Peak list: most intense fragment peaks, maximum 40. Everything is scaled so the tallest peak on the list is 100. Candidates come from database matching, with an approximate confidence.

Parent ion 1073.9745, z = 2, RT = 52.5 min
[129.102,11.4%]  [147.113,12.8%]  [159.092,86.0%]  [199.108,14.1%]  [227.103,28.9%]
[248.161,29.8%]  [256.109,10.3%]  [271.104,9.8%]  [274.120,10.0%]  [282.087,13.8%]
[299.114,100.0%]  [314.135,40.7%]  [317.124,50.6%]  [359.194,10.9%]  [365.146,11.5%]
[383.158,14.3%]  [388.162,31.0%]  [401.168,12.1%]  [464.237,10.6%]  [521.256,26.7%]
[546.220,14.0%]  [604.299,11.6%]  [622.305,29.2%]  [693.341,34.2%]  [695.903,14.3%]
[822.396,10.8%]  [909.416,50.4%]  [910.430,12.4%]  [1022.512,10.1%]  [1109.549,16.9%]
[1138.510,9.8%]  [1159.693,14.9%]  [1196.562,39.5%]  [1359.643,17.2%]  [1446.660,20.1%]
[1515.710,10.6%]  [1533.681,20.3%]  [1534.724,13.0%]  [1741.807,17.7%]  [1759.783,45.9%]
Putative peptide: [+43.0058]-SWAPESSYSSISEATGSETK - 0.99
Mods: carbamylation on the N-terminus; Molecular formula: C90H135N23O38; Precursor mass error: +0.3 ppm; Share of listed intensity explained: 84%; Backbone bonds with an ion: 16 of 19; Protein match: Platelet-activating factor acetylhydrolase IB subunit beta (PAFAH1B1, P43034); Organism: Homo sapiens; Observed mass: 2145.934 Da; Order not fixed by the main ion series: S1-W2, P4-E5, S17-E18
Marked peaks:
* 147.113 = y(1)
* 248.161 = y(2)
* 464.237 = y(4)
* 521.256 = y(5)
* 622.305 = y(6)
* 693.341 = y(7)
* 822.396 = y(8)
* 909.416 = y(9)
* 1022.512 = y(10)
* 1109.549 = y(11)
* 1196.562 = y(12)
* 1359.643 = y(13)
* 1446.660 = y(14)
* 1533.681 = y(15)
* 1759.783 = y(17)
* 317.124 = b(2)
* 388.162 = b(3)
* 129.102 = y(1)-H2O
* 359.194 = y(3)-H2O
* 604.299 = y(6)-H2O
* 1515.710 = y(15)-H2O
* 1741.807 = y(17)-H2O
* 299.114 = b(2)-H2O
* 199.108 = int(PE-CO)
* 227.103 = int(PE)
* 314.135 = int(PES)
* 401.168 = int(PESS)
* 159.092 = imm W

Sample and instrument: The sample was obtained from Homo sapiens. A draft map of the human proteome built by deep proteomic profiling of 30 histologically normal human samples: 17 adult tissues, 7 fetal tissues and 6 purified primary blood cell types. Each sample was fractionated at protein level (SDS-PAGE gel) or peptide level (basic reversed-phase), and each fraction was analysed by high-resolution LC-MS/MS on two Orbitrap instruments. Sample conditions: clinical group: histologically normal; time: adult; material: monocytes; extract: basic reversed-phase peptide fractionation; method: basic reversed-phase fractionation, LTQ Orbitrap Elite; fraction: 19. Fragmentation used: HCD.